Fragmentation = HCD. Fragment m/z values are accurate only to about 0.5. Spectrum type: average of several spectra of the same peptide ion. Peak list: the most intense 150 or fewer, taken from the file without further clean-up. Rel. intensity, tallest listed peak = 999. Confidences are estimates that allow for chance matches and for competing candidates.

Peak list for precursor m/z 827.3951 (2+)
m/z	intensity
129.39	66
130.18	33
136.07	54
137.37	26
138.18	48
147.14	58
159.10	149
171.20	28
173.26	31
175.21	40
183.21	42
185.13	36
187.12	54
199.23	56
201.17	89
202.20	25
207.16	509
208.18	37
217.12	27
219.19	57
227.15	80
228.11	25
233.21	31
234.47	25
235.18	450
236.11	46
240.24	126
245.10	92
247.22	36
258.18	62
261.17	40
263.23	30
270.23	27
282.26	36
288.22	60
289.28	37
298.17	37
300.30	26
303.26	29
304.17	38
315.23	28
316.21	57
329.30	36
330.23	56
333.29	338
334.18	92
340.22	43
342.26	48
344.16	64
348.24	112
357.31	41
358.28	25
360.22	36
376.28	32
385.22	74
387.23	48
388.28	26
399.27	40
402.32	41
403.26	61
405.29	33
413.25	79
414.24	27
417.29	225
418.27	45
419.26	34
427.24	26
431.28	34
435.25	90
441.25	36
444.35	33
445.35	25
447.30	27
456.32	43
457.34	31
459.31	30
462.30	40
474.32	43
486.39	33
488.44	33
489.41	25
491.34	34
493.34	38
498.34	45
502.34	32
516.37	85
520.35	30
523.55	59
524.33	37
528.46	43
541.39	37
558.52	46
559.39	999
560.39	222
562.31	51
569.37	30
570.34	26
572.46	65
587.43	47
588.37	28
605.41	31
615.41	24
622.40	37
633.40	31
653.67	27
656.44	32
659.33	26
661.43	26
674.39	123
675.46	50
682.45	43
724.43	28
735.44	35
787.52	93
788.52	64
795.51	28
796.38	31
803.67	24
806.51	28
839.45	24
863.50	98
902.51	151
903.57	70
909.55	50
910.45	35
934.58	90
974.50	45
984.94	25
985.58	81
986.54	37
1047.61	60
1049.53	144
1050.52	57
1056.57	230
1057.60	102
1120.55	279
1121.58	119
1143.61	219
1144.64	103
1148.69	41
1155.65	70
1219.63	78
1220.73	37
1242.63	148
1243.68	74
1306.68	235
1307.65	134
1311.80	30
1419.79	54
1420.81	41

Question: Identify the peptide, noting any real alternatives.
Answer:
  SFISVAM(+15.99)DIDPEWK: secure

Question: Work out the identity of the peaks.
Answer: 147.14: y1 | 333.29: y2 | 462.30: y3 | 559.39: y4 | 674.39: y5 | 787.52: y6 | 902.51: y7 | 1049.53: y8 | 1120.55: y9 | 1219.63: y10 | 1306.68: y11 | 1419.79: y12 | 235.18: b2 | 348.24: b3 | 435.25: b4 | 605.41: b6 | 315.23: y2-H2O | 316.21: y2-NH3 | 541.39: y4-H2O | 217.12: b2-H2O | 330.23: b3-H2O | 417.29: b4-H2O | 516.37: b5-H2O | 587.43: b6-H2O | 207.16: a2 | 159.10: imm W | 418.27: b4-H2O isotope | 560.39: y4 isotope | 675.46: y5 isotope | 903.57: y7 isotope | 1050.52: y8 isotope | 1121.58: y9 isotope | 1220.73: y10 isotope | 1307.65: y11 isotope | 1420.81: y12 isotope

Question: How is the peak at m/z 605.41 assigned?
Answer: For m/z 605.41, the assignment is b6: the first 6 residues (SFISVA), charge 1+.